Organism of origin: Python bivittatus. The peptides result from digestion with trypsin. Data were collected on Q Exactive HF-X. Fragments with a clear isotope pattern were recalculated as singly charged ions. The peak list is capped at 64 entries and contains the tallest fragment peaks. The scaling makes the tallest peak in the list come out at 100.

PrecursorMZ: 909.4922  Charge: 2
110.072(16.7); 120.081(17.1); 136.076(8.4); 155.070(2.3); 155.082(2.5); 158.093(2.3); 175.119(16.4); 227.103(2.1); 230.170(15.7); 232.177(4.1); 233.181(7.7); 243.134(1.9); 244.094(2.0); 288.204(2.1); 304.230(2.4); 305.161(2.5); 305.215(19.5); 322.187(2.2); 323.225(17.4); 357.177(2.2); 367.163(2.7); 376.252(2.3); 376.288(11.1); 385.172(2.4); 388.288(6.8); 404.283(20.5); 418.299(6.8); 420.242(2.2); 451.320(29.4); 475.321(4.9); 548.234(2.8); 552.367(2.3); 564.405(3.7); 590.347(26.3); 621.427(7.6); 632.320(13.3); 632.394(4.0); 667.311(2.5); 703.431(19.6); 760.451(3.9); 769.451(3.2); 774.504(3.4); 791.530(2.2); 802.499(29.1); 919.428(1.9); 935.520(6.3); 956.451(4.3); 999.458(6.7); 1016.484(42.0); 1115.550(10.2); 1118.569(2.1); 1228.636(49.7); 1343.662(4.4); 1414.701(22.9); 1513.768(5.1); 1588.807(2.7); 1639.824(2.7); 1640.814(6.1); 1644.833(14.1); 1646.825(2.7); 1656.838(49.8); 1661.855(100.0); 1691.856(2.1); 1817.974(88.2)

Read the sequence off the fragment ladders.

Precursor m/z 909.4922 at 2+ works out to 1816.970 Da neutral mass.

y-ion series, C-terminus onward, starting at 19.018 (water plus a proton):
y1 175.119: +156.101 = R
y2 322.187: +147.068 = F
y4 632.320: +310.133 = a gap consistent with F + Y
y? 919.428: +287.108 = a gap consistent with T + W
y? 1016.484: +97.056 = P
y? 1115.550: +99.066 = V
y? 1228.636: +113.086 = L/I
y? 1343.662: +115.026 = tentatively D
y? 1414.701: +71.039 = A
MH+ minus the last y ion: 403.28 = V with the terminal +304.21

b series (read from the N-terminus; start 1.007, a proton):
b1 404.283: +403.276 = V with the terminal +304.21
b2 475.321: +71.038 = A
b3 590.347: +115.026 = tentatively D
b4 703.431: +113.084 = L/I
b5 802.499: +99.068 = V

That gives (tmtpro)-VA<115.026>LVP<287.108><310.133>FR; these steps do not settle the rest. Any L could be I.

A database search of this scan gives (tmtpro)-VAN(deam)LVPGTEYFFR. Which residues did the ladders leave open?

Gap 115.026 -> N(deam) (115.027)
Gap 287.108 -> GTE (287.112)
Gap 310.133 -> YF (310.132)
The whole peptide comes to 1816.968 Da, against 1816.970 measured.

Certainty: firm
Labelled peaks: {"1817.974": "parent", "1228.636": "y10", "1016.484": "y8", "802.499": "b5", "590.347": "b3", "1414.701": "y12", "404.283": "b1", "703.431": "b4", "305.215": "tag ion", "120.081": "imm(F)", "175.119": "y1", "632.320": "y4", "376.288": "a1", "1115.550": "y9", "136.076": "imm(Y)", "999.458": "y8-NH3", "475.321": "b2", "1343.662": "y11", "774.504": "a5", "548.234": "internal PGTEY", "305.161": "y2-NH3", "385.172": "internal PGTE", "158.093": "y1-NH3", "322.187": "y2", "919.428": "y7"}